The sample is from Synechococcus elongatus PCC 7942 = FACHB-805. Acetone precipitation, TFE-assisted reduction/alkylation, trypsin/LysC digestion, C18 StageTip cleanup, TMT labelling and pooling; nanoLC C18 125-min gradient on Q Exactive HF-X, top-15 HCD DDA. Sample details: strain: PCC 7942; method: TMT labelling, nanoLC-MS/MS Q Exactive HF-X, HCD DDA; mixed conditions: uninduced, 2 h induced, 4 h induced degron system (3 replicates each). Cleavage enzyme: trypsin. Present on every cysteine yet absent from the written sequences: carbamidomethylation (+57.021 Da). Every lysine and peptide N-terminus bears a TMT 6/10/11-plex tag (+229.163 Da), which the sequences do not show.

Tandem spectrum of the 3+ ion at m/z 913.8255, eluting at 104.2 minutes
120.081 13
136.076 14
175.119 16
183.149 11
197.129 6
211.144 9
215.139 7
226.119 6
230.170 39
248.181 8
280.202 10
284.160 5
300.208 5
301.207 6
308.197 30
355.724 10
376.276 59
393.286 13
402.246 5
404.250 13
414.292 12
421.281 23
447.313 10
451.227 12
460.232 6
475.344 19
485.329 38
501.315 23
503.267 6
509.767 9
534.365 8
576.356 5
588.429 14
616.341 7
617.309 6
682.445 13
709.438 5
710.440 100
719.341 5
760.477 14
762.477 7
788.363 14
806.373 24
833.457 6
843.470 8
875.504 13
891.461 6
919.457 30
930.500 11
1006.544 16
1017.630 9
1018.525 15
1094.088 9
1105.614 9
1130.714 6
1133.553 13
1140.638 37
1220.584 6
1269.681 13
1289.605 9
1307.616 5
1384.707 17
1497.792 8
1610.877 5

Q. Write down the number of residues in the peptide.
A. Number of residues: 22.

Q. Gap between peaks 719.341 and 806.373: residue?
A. The match is serine (S): gap 87.032, residue mass 87.032.

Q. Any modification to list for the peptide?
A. None.

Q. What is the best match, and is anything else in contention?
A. GTDESSIVDSSLTLVMDGDLVK (0.90)

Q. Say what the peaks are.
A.
| m/z | ion |
|---|---|
| 230.170 | cleaved tag |
| 376.276 | y1 |
| 475.344 | y2 |
| 503.267 | b3 |
| 588.429 | y3 |
| 719.341 | b5 |
| 760.477 | y5 |
| 788.363 | b6-H2O |
| 806.373 | b6 |
| 875.504 | y6 |
| 891.461 | a7 |
| 919.457 | b7 |
| 1006.544 | y7 |
| 1018.525 | b8 |
| 1105.614 | y8 |
| 1133.553 | b9 |
| 1220.584 | b10 |
| 1289.605 | b11-H2O |
| 1307.616 | b11 |

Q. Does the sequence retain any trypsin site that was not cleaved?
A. The peptide contains none.

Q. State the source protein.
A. Glyceraldehyde-3-phosphate dehydrogenase (gap2, Q9R6W2), residues 290 to 311; it is shared, with other genes numbering 1.

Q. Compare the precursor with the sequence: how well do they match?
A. Calculated m/z: 913.8173; error: +8.9 ppm.